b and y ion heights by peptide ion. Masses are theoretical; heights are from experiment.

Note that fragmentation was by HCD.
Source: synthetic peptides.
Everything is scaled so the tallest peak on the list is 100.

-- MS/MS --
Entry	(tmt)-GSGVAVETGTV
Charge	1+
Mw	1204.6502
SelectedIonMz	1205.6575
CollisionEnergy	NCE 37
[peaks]
219.134|1 y2+; 287.192|11 b1+; 374.224|13 b2+; 431.245|44 b3+; 530.314|77 b4+; 601.351|100 b5+; 700.419|36 b6+; 829.462|27 b7+; 930.509|6 b8+; 987.531|5 b9+;
1088.578|1 b10+

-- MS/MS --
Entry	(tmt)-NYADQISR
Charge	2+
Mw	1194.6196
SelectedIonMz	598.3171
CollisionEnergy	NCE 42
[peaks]
175.119|61 y1+; 262.151|14 y2+; 344.213|41 b1+; 375.235|8 y3+; 503.294|91 y4+; 507.276|41 b2+; 578.314|32 b3+; 618.321|8 y5+; 689.358|10 y6+; 693.341|100 b4+;
821.399|51 b5+; 852.421|15 y7+; 934.483|5 b6+

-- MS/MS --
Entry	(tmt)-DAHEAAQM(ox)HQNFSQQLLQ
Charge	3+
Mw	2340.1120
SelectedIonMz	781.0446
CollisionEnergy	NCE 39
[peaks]
147.076|100 y1+; 260.160|39 y2+; 277.150|34 b3++; 341.672|59 b4++; 345.197|39 b1+; 377.190|47 b5++; 412.709|26 b6++; 416.234|38 b2+; 476.738|32 b7++; 550.256|26 b8++;
553.293|38 b3+; 618.785|13 b9++; 682.336|41 b4+; 682.814|21 b10++; 739.836|31 b11++; 753.373|35 b5+; 759.362|7 y12++; 813.370|14 b12++; 824.410|34 b6+; 856.886|9 b13++;
920.915|6 b14++; 952.469|38 b7+; 984.945|3 b15++; 1099.504|9 b8+

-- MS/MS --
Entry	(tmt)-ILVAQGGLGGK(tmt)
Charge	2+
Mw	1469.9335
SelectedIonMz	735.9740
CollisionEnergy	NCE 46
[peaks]
343.254|100 b1+; 376.276|12 y1+; 433.297|10 y2+; 456.338|73 b2+; 490.319|23 y3+; 555.407|30 b3+; 603.403|6 y4+; 626.444|10 b4+; 660.424|10 y5+; 717.446|11 y6+;
754.502|5 b5+; 868.545|4 b7+; 916.541|3 y8+

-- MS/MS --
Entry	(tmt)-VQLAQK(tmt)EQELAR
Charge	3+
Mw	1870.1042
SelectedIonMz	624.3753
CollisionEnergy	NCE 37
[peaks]
175.119|80 y1+; 246.156|9 y2+; 329.239|45 b1+; 359.240|35 y3+; 457.297|48 b2+; 488.283|8 y4+; 551.825|7 y7++; 563.871|28 b6++; 570.381|34 b3+; 615.854|11 y8++;
616.341|35 y5+; 628.392|50 b7++; 641.418|26 b4+; 651.372|22 y9++; 692.422|30 b8++; 707.914|26 y10++; 745.384|14 y6+; 756.943|100 b9++; 769.477|12 b5+; 771.944|70 y11++;
813.485|38 b10++; 849.004|51 b11++; 1102.642|6 y7+; 1230.700|6 y8+; 1301.737|9 y9+; 1414.822|5 y10+; 1542.880|6 y11+

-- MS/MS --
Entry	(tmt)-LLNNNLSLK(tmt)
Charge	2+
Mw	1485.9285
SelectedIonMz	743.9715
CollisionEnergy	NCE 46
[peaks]
343.254|100 b1+; 376.276|46 y1+; 456.338|32 b2+; 489.360|17 y2+; 570.381|26 b3+; 576.392|22 y3+; 684.424|22 b4+; 689.476|7 y4+; 798.467|22 b5+; 803.519|3 y5+;
911.551|5 b6+; 917.562|2 y6+; 998.583|3 b7+; 1031.605|1 y7+

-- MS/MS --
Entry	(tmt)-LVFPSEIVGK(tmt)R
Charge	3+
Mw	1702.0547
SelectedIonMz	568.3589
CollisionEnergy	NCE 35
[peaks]
175.119|18 y1+; 295.203|6 y3++; 343.254|38 b1+; 344.737|6 y4++; 401.279|66 y5++; 442.323|33 b2+; 532.377|3 y2+; 589.398|57 y3+; 631.377|42 y9++; 680.911|45 y10++;
688.467|6 y4+; 764.979|16 b10++; 773.476|100 b5+; 801.551|4 y5+; 902.518|34 b6+; 1015.603|7 b7+; 1017.625|5 y7+; 1114.678|19 y8+

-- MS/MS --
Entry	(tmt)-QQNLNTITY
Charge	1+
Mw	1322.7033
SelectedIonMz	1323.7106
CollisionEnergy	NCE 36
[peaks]
358.229|68 b1+; 486.287|54 b2+; 600.330|100 b3+; 713.414|40 b4+; 827.457|70 b5+; 928.505|29 b6+; 1041.589|8 b7+

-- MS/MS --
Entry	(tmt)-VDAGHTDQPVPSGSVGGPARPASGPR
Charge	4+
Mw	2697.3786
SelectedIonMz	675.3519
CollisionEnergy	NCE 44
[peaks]
175.119|17 y1+; 272.172|5 y2+; 329.193|6 y3+; 329.239|13 b1+; 355.195|32 b5++; 405.719|13 b6++; 416.225|3 y4+; 444.266|60 b2+; 463.232|48 b7++; 511.778|6 y11++;
515.303|27 b3+; 527.262|19 b8++; 561.312|3 y12++; 572.324|100 b4+; 575.788|3 b9++; 584.315|36 y6+; 604.828|4 y13++; 625.322|2 b10++; 633.339|8 y14++; 676.855|16 y15++;
709.383|14 b5+; 717.365|6 b12++; 725.381|57 y16++; 752.381|3 y24+++; 774.916|6 y17++; 810.431|4 b6+; 823.442|12 y18++; 925.458|10 b7+; 965.528|2 y10+; 1053.516|5 b8+;
1249.637|6 b10+; 1433.722|5 b12+

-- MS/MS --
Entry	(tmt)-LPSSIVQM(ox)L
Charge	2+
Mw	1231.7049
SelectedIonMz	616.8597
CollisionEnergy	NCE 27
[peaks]
132.102|1 y1+; 279.137|73 y2+; 343.254|14 b1+; 407.196|31 y3+; 506.264|11 y4+; 527.339|2 b3+; 614.371|16 b4+; 727.455|81 b5+; 826.524|100 b6+; 890.465|2 y8+;
954.582|62 b7+; 1101.618|2 b8+